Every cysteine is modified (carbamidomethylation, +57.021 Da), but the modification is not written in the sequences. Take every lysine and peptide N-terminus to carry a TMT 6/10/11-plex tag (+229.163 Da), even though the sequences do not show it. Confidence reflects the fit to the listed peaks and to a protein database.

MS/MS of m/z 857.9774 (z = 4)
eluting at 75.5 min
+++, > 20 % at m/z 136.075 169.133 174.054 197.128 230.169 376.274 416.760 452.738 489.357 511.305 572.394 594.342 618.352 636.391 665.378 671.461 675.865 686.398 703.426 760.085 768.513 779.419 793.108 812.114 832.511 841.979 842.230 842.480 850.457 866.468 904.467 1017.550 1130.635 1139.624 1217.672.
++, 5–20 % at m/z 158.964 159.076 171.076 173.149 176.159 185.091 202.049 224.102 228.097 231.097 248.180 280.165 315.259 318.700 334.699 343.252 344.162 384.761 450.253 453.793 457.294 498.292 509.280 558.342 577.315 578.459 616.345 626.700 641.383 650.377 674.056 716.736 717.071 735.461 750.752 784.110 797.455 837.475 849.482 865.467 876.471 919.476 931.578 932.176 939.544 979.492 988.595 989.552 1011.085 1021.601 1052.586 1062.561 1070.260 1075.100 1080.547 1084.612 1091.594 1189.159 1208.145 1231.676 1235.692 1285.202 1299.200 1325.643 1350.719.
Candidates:
* GYVKDVDDGLKAAEEVGYPVM[+15.9949]IK - 0.99
Formula: C144[13C]16H258N30[15N]4O45S
Calculated mass: 3427.9084 Da
Precursor error: -8.1 ppm
Matched intensity: 61%
Bonds covered: 17 of 22
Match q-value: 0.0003
Protein match: Acetyl-CoA carboxylase 1 (Acaca, Q5SWU9)
Organism: Mus musculus
Measured neutral mass: 3427.880 Da
Order not fixed by the main ion series: G1-Y2, V3-K4, V6-D7, G9-K11
Identified fragments:
  136.075 immonium Y
  169.133 internal-PV-CO
  197.128 internal-PV
  230.169 whole tag
  318.700 y3++
  344.162 internal-PVM[+15.9949]
  376.274 y1
  384.761 y5-CH4SO++
  416.760 y5++
  450.253 b2
  453.793 b4++
  489.357 y2
  498.292 y6++
  511.305 b5++
  572.394 y3-CH4SO
  618.352 b7++
  626.700 b11+++
  636.391 y3
  650.377 b12+++
  671.461 y4-CH4SO
  674.056 b13+++
  675.865 b8++
  717.071 b14+++
  735.461 y4
  760.085 b15+++
  768.513 y5-CH4SO
  793.108 b16+++
  812.114 b17+++
  832.511 y5
  841.979 precursor-CH4SO++++
  842.230 precursor-CH4SO++++ 13C
  842.480 precursor-CH4SO++++ 13C2
  866.468 b18+++
  931.578 y6-CH4SO
  939.544 b11++
  988.595 y7-CH4SO
  1021.601 b5
  1052.586 y7
  1075.100 b14++
  1139.624 b15++
  1189.159 b16++
  1217.672 b17++
  1235.692 b7
  1299.200 b18++
  1350.719 b8

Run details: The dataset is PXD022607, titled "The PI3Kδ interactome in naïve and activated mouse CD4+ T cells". This one is from Mus musculus. The sample: material: CD4+ T cell blasts; extract: streptavidin affinity purification; mixed: p110δ-AviTag vs control pull-down, unstimulated vs TCR-stimulated. Proteins were subjected to digestion with trypsin. MS instrument: Q Exactive Plus | fragmentation: HCD.